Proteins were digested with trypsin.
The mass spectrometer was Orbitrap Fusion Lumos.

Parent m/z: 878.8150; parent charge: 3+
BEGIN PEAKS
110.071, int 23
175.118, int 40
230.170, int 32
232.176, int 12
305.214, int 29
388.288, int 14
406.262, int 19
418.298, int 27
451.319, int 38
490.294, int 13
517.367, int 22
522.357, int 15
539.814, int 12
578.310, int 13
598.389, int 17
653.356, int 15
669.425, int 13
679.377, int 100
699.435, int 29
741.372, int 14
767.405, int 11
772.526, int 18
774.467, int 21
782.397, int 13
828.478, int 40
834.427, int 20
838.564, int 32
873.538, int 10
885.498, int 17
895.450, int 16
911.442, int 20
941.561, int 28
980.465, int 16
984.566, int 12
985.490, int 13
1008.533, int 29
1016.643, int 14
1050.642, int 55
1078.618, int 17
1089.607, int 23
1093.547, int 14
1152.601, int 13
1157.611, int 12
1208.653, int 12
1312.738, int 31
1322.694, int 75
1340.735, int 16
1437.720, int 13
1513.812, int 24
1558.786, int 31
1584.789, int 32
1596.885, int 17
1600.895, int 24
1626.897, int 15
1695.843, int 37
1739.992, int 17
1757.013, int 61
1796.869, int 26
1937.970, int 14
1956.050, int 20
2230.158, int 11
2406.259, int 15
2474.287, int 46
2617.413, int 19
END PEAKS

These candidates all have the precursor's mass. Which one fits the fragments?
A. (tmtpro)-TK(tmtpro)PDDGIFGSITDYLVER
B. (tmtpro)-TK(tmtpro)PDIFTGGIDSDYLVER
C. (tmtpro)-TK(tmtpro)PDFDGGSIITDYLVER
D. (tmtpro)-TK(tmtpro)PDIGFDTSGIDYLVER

C - (tmtpro)-TK(tmtpro)PDFDGGSIITDYLVER.

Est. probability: 99%
Fragment matches: 175.12 [y1], 305.21 [tag ion], 406.26 [b1], 679.38 [y5], 838.56 [b2], 895.45 [y7], 1008.53 [y8], 1050.64 [b4], 1208.65 [y10], 1312.74 [b6], 1322.69 [y12], 1437.72 [y13], 1513.81 [b9], 1584.79 [y14], 1626.90 [b10], 1739.99 [b11], 1796.87 [y16], 1956.05 [b13]